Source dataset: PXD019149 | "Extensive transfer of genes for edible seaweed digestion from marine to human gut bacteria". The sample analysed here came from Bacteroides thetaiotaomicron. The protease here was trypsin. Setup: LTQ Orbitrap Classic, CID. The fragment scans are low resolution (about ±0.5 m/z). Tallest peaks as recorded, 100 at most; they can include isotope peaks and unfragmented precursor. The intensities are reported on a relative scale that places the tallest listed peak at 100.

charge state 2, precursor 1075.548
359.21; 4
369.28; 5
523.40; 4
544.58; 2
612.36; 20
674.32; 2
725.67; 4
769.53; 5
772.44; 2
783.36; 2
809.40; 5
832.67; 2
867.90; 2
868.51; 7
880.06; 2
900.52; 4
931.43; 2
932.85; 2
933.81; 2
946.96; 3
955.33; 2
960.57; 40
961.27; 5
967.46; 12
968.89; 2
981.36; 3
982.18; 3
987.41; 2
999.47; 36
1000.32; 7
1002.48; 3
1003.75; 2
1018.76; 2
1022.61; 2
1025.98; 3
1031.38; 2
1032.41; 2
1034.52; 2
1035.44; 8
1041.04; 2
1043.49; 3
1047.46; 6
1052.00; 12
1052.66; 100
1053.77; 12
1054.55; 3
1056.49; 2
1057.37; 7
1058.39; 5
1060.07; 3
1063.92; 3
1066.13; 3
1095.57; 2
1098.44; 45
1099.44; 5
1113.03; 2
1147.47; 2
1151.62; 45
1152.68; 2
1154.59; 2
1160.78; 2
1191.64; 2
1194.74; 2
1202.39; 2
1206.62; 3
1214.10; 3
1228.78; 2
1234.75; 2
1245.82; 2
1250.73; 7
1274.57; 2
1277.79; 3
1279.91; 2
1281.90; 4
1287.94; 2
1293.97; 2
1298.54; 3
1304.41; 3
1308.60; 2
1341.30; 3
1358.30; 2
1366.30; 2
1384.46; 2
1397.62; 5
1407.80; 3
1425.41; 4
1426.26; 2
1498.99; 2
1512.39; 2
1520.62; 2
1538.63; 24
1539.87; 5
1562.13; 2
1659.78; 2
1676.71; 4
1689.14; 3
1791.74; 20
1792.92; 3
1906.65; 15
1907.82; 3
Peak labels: y3 at 359.21 | y6 at 612.36 | y10 at 1052.66 | y11 at 1151.62 | y12 at 1250.73 | y17(2+) at 960.57 | y18(2+) at 1025.98 | b7 at 900.52 | b8 at 999.47 | b9 at 1098.44 | b13 at 1538.63 | b16 at 1791.74 | b17 at 1906.65 | y10-H2O at 1034.52 | y10-NH3 at 1035.44 | b8-H2O at 981.36 | b13-H2O at 1520.62 | b8 iso1 at 1000.32 | y10 iso1 at 1053.77 | b9 iso1 at 1099.44 | y11 iso1 at 1152.68 | b16 iso1 at 1792.92 | b17 iso1 at 1907.82
Match: VMPYFDFVVPTELPGVDPK (very high, 99%)
PTMs: none
Intensity explained: 64%
Cleavages seen: 8 of 18
Order not shown by the fragments: P3-F7, P10-L13, P14-V16, P18-K19